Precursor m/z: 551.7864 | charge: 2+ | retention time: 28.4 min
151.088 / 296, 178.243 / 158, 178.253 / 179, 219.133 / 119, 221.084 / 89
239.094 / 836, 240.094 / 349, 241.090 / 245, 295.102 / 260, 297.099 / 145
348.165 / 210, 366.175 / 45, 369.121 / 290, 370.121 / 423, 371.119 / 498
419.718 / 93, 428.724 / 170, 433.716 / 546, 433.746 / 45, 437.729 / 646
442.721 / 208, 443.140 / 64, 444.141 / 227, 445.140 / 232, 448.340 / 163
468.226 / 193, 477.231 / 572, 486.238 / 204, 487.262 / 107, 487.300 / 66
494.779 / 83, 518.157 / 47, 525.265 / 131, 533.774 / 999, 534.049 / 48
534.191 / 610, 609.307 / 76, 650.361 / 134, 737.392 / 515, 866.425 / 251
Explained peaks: y2 at 219.133, y5 at 650.361, y6 at 737.392, y7++ at 437.729, y8++ at 487.262, b3 at 366.175, b5 at 609.307, b7++ at 442.721, b8++ at 486.238, y4-NH3 at 477.231, y7-H2O++ at 428.724, b3-H2O at 348.165, b7-H2O at 866.425, b7-H2O++ at 433.716
Sequence: EVHSRFQSL, 99%
PTMs: none
Molecular formula: C48H75N15O15
Monoisotopic mass: 1101.5567 Da
Share of listed intensity explained: 36%
Bond coverage: 7 of 8
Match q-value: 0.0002
Taxon: Homo sapiens

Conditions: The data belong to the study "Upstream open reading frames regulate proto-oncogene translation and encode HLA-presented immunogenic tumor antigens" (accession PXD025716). Material from Homo sapiens was analysed. Sample details: material: CD34-enriched hematopoietic progenitor cells from mobilized blood; clinical group: benign (no hematological malignancy); extract: HLA class I peptides (W6/32 immunoaffinity); method: nano-LC-MS/MS, Orbitrap Fusion Lumos, CID, positive. Undigested sample; no protease applied. Which fragmentation method? CID.